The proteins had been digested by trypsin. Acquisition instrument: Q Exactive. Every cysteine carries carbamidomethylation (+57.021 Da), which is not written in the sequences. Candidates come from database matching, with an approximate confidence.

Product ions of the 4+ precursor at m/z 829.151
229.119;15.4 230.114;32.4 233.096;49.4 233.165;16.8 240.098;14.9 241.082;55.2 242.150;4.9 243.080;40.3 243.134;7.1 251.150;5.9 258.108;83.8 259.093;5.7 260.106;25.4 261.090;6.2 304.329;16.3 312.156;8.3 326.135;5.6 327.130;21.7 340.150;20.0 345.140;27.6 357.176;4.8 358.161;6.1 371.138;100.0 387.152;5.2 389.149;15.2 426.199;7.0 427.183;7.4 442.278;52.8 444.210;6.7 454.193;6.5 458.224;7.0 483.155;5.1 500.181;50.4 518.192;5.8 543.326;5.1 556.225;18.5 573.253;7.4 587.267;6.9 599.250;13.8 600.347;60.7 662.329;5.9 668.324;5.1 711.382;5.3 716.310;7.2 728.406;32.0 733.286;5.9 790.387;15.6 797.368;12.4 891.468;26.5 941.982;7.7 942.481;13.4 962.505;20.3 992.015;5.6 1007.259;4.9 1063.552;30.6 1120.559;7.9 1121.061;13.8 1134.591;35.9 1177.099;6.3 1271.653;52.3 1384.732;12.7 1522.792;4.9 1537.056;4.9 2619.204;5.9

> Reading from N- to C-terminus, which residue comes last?
Arginine, symbol R.

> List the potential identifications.
EMQEVDTQLEEVVFDHLHATAYQGTPLGR
Posterior probability: 0.99

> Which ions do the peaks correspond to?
[(442.278, "y4"), (543.326, "y5"), (600.347, "y6"), (728.406, "y7"), (891.468, "y8"), (962.505, "y9"), (1063.552, "y10"), (1134.591, "y11"), (1271.653, "y12"), (1384.732, "y13"), (941.982, "y17(2+)"), (1120.559, "y20(2+)"), (1177.099, "y21(2+)"), (261.090, "b2"), (389.149, "b3"), (518.192, "b4"), (711.382, "y7-NH3"), (243.080, "b2-H2O"), (371.138, "b3-H2O"), (500.181, "b4-H2O"), (599.250, "b5-H2O"), (233.096, "a2"), (229.119, "int. EV"), (230.114, "int. TQ"), (240.098, "int. QE-H2O"), (241.082, "int. EE-H2O"), (242.150, "int. QL"), (243.134, "int. LE"), (251.150, "int. HL"), (258.108, "int. QE"), (259.093, "int. EE"), (260.106, "int. MQ"), (327.130, "int. DTQ-H2O"), (340.150, "int. EEV-H2O"), (345.140, "int. DTQ"), (357.176, "int. QEV"), (358.161, "int. EEV"), (444.210, "int. VDTQ"), (458.224, "int. DTQL"), (942.481, "y17(2+) iso1"), (1121.061, "y20(2+) iso1")]

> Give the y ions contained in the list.
y4, y5, y6, y7, y8, y9, y10, y11, y12, y13, y17, y20 and y21.

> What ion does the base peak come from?
The annotation at m/z 371.138 is b3-H2O, which stands for the first 3 residues (EMQ), charge 1+ after loss of water.

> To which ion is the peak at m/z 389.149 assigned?
m/z 389.149, ion b3, the first 3 residues (EMQ), charge 1+.